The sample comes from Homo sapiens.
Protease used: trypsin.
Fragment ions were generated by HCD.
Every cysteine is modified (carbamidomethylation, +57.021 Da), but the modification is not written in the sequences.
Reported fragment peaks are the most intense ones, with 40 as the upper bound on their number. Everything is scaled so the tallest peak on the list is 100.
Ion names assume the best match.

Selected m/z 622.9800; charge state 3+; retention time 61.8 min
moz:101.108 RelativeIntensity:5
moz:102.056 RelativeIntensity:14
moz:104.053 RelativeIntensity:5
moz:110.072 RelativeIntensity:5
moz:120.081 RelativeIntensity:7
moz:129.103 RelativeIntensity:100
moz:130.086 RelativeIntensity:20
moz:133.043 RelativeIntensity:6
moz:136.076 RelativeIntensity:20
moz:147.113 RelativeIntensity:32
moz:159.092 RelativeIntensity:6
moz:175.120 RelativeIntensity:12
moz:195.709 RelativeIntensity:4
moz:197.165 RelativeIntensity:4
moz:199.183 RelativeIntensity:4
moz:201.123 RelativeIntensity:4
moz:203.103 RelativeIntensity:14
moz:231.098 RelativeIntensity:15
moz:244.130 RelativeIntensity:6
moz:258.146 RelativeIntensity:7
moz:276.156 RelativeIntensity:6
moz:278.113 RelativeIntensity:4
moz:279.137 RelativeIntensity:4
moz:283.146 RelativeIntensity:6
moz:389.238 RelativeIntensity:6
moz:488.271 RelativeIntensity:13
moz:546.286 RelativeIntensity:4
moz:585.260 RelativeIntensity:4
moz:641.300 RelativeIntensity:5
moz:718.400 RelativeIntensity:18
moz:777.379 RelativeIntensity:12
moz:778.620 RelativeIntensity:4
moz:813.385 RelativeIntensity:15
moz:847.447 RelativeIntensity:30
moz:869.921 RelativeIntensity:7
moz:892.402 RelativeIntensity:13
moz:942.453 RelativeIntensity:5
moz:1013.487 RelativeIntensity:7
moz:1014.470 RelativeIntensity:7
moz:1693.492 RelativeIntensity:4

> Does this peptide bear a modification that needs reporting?
Affirmative: deamidation on N7.

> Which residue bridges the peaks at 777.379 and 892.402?
The peaks are 115.023 apart, matching asparagine (N) with deamidation with residue mass 115.027.

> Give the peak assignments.
147.113: y1 +K, 276.156: y2 +E, 389.238: y3 +L, 718.400: y6 +ESL, 847.447: y7 +E, 488.271: y8++ +K, 813.385: y13++, 869.921: y14++ +L, 777.379: b6, 892.402: b7 +N[Deamidated], 129.103: y1-H2O, 130.086: y1-NH3, 258.146: y2-H2O, 101.108: a1, 201.123: int SL, 244.130: int N[Deamidated]K, 278.113: int NY, 102.056: immonium E, 136.076: immonium Y

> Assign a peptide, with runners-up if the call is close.
KLNYEEN[Deamidated]KEESLLEK, 90%

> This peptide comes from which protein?
Structural maintenance of chromosomes protein 2 (SMC2, O95347), residues 467 to 481.

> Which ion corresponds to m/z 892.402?
m/z 892.402, ion b7, the first 7 residues (KLNYEEN), charge 1+.

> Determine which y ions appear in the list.
y1, y2, y3, y6, y7, y8, y13 and y14.

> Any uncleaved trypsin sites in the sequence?
2 missed, following K1 and K8.